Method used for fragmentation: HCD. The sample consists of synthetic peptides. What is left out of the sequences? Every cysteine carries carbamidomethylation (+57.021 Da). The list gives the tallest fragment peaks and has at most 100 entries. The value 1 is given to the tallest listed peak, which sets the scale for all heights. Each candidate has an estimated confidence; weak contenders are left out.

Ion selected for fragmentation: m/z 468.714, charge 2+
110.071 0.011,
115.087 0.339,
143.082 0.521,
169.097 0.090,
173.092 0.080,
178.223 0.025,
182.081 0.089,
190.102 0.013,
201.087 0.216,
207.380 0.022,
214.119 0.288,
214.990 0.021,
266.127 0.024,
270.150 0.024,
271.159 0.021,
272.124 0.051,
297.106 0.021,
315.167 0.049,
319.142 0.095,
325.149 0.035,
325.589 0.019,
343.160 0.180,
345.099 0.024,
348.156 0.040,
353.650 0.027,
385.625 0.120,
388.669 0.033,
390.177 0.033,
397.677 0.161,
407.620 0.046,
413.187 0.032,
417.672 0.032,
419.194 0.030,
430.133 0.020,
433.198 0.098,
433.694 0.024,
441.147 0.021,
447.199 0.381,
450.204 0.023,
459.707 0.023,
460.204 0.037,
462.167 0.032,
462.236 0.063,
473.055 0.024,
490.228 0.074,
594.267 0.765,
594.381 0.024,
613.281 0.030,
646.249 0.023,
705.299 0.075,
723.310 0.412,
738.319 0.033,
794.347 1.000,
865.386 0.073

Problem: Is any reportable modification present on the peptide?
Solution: Negative.

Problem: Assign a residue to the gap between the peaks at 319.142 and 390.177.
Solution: That is a gap of 71.035, so it matches alanine (A) (residue mass 71.037).

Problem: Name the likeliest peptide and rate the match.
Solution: AAAEFGAHY (prob. 0.99)

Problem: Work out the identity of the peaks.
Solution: y7 (794.347); y5 (594.267); b2 (143.082); y6 (723.310); y4 (447.199); a2 (115.087); b3 (214.119); AE internal (201.087); b4 (343.160); y7^2 (397.677); y8^2 (433.198); y2 (319.142); y1 (182.081); AE-CO internal (173.092); y6-H2O (705.299); b5 (490.228); y8 (865.386); a5 (462.236); AAE internal (272.124); a4 (315.167); AEF internal (348.156); precursor-NH3^2 (460.204); b4-H2O (325.149); y3 (390.177); y7-H2O^2 (388.669); AAEF internal (419.194); GAH internal (266.127); precursor-H2O^2 (459.707); Imm-H (110.071)

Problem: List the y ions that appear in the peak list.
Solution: y1, y2, y3, y4, y5, y6, y7 and y8.

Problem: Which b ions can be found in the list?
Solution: b2, b3, b4 and b5.